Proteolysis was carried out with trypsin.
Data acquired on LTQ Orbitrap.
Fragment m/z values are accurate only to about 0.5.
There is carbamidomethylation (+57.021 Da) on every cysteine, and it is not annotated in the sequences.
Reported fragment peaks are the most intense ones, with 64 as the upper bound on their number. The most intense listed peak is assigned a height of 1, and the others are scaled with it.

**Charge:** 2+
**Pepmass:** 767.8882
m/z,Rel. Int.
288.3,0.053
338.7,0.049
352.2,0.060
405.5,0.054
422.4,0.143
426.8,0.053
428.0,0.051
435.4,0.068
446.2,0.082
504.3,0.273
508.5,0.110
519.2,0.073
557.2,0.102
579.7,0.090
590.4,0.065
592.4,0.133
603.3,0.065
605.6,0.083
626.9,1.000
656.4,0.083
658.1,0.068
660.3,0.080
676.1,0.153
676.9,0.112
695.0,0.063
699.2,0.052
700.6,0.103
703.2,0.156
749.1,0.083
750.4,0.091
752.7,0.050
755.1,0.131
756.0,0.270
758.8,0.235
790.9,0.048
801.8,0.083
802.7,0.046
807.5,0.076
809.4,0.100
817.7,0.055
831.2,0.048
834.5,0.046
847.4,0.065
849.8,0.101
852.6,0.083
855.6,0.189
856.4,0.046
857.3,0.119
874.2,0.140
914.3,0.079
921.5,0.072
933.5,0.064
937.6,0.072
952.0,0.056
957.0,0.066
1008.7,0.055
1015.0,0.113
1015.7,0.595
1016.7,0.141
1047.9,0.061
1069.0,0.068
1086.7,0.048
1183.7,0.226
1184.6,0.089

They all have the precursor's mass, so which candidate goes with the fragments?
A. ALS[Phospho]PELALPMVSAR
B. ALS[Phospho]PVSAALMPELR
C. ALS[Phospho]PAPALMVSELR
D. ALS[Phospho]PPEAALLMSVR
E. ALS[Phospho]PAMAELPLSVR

ALS[Phospho]PAPALMVSELR, choice C. Compare the matched b and y ions: 7 for A, 7 for B, 12 for C, 7 for D and 7 for E.

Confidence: 0.99
Peak identities:
m/z 288.3: y2
m/z 504.3: y4
m/z 603.3: y5
m/z 847.4: y7
m/z 1015.7: y9
m/z 508.5: y9²⁺
m/z 1086.7: y10
m/z 1183.7: y11
m/z 592.4: y11²⁺
m/z 676.1: y12²⁺
m/z 352.2: b3
m/z 626.9: y12-H3PO4²⁺
m/z 422.4: b5-H3PO4
m/z 519.2: b6-H3PO4
m/z 590.4: b7-H3PO4
m/z 834.5: b9-H3PO4
m/z 933.5: b10-H3PO4
m/z 660.3: a7
m/z 758.8: prec-H2O²⁺
m/z 1016.7: y9 iso1
m/z 1184.6: y11 iso1